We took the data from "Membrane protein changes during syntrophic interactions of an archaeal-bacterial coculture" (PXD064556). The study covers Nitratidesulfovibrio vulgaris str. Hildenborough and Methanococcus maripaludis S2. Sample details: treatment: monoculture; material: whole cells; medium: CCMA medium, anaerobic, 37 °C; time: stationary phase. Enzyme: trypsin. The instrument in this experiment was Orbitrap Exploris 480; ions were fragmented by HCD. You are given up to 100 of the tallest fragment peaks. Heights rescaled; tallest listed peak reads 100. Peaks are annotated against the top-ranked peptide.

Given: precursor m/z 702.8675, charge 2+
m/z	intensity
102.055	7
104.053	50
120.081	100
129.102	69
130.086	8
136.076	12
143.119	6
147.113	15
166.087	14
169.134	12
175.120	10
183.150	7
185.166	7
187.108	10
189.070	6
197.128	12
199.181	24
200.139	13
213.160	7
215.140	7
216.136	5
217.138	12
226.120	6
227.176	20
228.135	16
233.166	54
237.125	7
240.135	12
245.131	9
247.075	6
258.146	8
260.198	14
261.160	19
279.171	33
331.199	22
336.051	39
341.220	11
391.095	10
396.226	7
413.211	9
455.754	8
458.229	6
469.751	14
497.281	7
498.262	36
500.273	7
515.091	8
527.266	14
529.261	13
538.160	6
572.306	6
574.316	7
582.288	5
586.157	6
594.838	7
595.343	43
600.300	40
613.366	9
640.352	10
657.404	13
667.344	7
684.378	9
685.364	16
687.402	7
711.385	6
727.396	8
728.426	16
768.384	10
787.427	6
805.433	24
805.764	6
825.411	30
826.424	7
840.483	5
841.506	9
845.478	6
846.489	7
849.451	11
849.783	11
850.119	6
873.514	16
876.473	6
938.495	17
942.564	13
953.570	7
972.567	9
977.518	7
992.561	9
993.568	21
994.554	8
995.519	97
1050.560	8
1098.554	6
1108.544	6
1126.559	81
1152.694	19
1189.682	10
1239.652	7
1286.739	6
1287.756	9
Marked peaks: y1 +F 166.09; y2 +L 279.17; y8 805.43; y9 +A 876.47; b2 +KE 258.15; b4 +EA 458.23; b5 +A 529.26; b6 +A 600.30; b8 +PA 768.38; b9 +G 825.41; b9^2 413.21; b10 +L 938.50; b10^2 469.75; b11 +G 995.52; b11^2 498.26; b12 +M 1126.56; b13 +L 1239.65; y2-H2O 261.16; b2-H2O 240.14; b6-H2O 582.29; b11-H2O 977.52; b12-H2O 1108.54; a6 572.31; internal GM 189.07; internal ML-CO 217.14; internal PAG 226.12; internal GLG 228.14; internal ML 245.13; internal PAGLG 396.23; internal PAGLGM 527.27; imm. E 102.06; imm. M 104.05; imm. F 120.08
Call: KEEAAAPAGLGMLF (prob. 99%)
Modified residues: none
Chemical formula: C63H101N15O19S
Calculated monoisotopic mass: 1403.7119 Da
Precursor mass error: +6.1 ppm
Share of listed intensity explained: 47%
Organism: Methanococcus maripaludis
Neutral mass: 1403.720 Da